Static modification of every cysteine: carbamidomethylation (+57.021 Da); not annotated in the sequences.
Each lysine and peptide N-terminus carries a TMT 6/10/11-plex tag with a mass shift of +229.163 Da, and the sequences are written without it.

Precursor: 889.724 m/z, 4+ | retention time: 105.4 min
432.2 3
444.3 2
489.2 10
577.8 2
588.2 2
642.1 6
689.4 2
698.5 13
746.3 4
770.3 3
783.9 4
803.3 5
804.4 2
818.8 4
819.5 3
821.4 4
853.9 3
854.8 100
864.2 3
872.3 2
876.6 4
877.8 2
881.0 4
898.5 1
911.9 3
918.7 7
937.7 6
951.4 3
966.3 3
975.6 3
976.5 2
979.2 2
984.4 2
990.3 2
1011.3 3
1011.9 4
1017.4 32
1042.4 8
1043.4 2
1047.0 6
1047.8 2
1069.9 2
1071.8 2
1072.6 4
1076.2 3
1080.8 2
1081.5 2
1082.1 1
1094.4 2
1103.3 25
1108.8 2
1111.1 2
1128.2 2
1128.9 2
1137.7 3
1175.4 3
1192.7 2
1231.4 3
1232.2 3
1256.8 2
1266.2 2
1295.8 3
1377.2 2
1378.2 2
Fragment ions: 432.2 (y4); 489.2 (y5 +G); 588.2 (y6 +V); 689.4 (y7 +T); 746.3 (y8 +G); 966.3 (y10 +YG); 1094.4 (y11 +Q); 1017.4 (y20^2); 444.3 (b2 +IT); 770.3 (b5 +PTQ); 698.5 (b10^2); 1047.0 (b17^2)
Possible peptides:
1. ITPTQQQQQIQLDAQAAQQLQYGGTVGTVGR (99%)
Mods: only the fixed ones
Molecular formula: C149[13C]4H252N45[15N]O51
Matched intensity: 24%
Bonds covered: 12 of 30
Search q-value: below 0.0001
From protein: Toll-interacting protein (Tollip, Q9QZ06)
Taxon: Mus musculus

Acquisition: Sample species: Mus musculus. Protease for the digest: trypsin. Dissociation method: CID. MS2 resolution: low (0.5 m/z tolerance).